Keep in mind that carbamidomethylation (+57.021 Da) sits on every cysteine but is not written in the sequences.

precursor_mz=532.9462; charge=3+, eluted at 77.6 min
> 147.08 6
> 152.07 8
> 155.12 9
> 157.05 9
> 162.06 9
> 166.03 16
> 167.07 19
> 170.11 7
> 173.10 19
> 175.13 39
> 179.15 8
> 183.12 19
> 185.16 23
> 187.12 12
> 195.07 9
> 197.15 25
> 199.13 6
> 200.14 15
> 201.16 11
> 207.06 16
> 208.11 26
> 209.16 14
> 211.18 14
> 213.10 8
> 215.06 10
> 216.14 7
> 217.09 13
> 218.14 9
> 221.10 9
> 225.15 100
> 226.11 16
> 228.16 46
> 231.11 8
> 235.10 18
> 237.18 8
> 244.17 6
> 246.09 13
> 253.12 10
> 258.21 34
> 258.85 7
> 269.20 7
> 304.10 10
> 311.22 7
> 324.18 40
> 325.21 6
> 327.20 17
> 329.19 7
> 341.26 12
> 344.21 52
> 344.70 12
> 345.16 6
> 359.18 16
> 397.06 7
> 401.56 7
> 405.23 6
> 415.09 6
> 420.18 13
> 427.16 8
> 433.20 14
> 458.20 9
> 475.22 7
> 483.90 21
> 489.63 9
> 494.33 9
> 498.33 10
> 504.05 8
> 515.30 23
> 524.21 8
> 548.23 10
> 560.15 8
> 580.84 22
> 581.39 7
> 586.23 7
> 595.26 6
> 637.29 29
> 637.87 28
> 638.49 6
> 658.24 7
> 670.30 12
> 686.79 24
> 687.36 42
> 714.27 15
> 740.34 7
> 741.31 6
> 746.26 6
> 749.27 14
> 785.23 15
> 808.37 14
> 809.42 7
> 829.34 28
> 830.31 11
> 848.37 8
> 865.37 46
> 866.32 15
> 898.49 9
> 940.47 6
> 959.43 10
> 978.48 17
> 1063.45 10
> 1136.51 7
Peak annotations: 175.13 -> y1, 515.30 -> y4, 258.21 -> y4++, 687.36 -> y6, 344.21 -> y6++, 580.84 -> y10++, 637.29 -> y11++, 686.79 -> y12++, 225.15 -> b2, 324.18 -> b3, 898.49 -> y8-NH3, 207.06 -> b2-H2O, 1136.51 -> b11-NH3, 197.15 -> a2
Candidate sequences: {"SHVINMLDGDALRR": "99%"}
PTMs: none; Chemical formula: C66H113N23O21S; Monoisotopic mass: 1595.8202 Da; Precursor error: -2.2 ppm; Matched intensity: 31%; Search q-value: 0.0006; Protein: Formate-dependent phosphoribosylglycinamide formyltransferase (purT, Q8XCJ9); Taxon: Escherichia coli

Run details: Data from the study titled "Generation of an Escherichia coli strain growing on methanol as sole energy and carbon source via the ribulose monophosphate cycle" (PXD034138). The sample comes from Escherichia coli. Sample conditions: material: cells. Enzyme: trypsin. MS instrument: Orbitrap Fusion Lumos. Fragment m/z values are accurate only to about 0.5.